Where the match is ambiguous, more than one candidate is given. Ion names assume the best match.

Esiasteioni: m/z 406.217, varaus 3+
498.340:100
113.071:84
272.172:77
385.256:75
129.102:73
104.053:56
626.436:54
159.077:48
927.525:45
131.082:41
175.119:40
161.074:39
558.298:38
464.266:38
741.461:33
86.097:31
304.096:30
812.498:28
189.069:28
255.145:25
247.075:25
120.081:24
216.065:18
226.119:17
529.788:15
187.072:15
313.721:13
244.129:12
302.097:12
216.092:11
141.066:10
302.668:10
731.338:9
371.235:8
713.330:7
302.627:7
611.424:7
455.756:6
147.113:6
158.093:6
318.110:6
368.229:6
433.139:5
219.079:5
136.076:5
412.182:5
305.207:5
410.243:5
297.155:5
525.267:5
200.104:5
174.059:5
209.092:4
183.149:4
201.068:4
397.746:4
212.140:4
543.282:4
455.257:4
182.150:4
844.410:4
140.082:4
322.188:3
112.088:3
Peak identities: 86.097 immonium L/I, 104.053 immonium M, 112.088 immonium R-NH3, 131.082 a2+, 141.066 b2-H2O+, 158.093 y1-NH3+, 159.077 b2+, 161.074 int GM-CO, 175.119 y1+, 187.072 int DA, 189.069 int GM, 219.079 int MD-CO, 244.129 int DK, 247.075 int MD, 255.145 y2-NH3+, 272.172 y2+, 302.097 int DAD, 304.096 int GMD, 305.207 y5-NH3++, 313.721 y5++, 318.110 int MDA, 368.229 y3-NH3+, 371.235 y6++, 385.256 y3+, 397.746 y7-H2O++, 433.139 int MDAD, 455.257 y8-H2O++, 455.756 y8-NH3++, 464.266 y8++, 498.340 y4+, 529.788 y9++, 558.298 y10++, 626.436 y5+, 741.461 y6+, 812.498 y7+, 927.525 y8+
Rank 1: TGMDADKLLPR (99%)
Modifications: none | Elemental formula: C51H89N15O17S | Theoretical neutral mass: 1215.6282 Da | Intensity explained: 74% | Bond coverage: 10 of 10 | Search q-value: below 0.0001 | Protein: Elongation factor 2 (EmuJ_000865300, A0A068Y960) | Species: Echinococcus multilocularis | Measured neutral mass: 1215.629 Da | Stretches of unproven order: none

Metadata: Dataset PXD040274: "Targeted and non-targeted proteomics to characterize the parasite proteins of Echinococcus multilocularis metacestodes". Species of origin: Echinococcus multilocularis. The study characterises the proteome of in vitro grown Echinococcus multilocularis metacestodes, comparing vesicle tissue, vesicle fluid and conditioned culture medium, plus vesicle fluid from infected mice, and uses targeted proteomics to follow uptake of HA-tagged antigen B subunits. Experimental condition: material: metacestode vesicle tissue; method: nanoLC C18, Q Exactive, data-dependent label-free. Protease for the digest: trypsin. The technique used to fragment the peptides was HCD.